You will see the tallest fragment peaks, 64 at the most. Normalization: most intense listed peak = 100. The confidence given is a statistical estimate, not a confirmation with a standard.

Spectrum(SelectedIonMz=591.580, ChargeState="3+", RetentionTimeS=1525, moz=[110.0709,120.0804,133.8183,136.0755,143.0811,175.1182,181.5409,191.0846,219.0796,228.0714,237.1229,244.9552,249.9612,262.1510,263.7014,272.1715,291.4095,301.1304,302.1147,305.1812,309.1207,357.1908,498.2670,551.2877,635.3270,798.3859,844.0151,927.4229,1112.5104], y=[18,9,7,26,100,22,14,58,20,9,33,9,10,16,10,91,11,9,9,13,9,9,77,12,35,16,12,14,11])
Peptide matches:
1. SMTYDTM(ox)EYHPEPR - very high
Modifications: oxidation on M7; Elemental formula: C75H109N19O27S2; Calculated mass: 1771.7182 Da; Intensity explained: 57%; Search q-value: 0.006; Residues whose order the peaks leave open: S1-M2, T3-M7, P11-E12
Identified fragments:
- y2, 272.1715
- y4, 498.2670
- a2, 191.0846
- y5, 635.3270
- immonium Y, 136.0755
- y1, 175.1182
- b2, 219.0796
- immonium H, 110.0709
- y6, 798.3859
- y7, 927.4229
- b3-H2O, 302.1147
- YH internal, 301.1304

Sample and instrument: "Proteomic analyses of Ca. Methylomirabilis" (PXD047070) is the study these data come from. Sample from Methylomirabilis (SeqCode). Recorded for this sample: treatment: methane-dependent complete denitrification; method: LC-MS/MS data-dependent acquisition. Digestion was done with trypsin. Peptide fragmentation: HCD.